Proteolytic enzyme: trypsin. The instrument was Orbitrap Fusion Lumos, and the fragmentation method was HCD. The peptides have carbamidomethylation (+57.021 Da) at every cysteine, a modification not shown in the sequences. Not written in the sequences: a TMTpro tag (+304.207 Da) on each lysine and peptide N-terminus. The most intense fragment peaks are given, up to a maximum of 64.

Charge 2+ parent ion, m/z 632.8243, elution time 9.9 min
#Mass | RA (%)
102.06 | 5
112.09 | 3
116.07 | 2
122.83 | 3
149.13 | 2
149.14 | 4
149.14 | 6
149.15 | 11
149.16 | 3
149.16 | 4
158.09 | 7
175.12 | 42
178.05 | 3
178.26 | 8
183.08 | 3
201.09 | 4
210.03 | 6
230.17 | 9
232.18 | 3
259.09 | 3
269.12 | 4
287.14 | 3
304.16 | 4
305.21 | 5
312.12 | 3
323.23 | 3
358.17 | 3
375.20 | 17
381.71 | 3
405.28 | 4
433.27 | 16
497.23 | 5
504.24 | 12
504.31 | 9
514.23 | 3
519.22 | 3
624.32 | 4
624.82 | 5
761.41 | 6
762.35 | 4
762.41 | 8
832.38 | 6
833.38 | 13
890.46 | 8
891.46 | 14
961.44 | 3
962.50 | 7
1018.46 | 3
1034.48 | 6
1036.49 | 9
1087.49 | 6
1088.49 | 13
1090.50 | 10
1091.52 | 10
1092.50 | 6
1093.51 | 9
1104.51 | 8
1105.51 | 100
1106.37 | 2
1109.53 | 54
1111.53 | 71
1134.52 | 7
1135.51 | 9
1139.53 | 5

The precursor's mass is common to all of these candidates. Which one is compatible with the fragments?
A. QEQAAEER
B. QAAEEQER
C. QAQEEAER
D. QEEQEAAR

Choice C, QAQEEAER.

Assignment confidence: 0.90
Matched peaks: 175.12 y1; 304.16 y2; 375.20 y3; 504.24 y4; 832.38 y7; 433.27 b1; 504.31 b2; 761.41 b4; 890.46 b5; 158.09 y1-NH3; 287.14 y2-NH3; 358.17 y3-NH3; 405.28 a1; 102.06 immonium E; 112.09 immonium R-NH3; 305.21 cleaved tag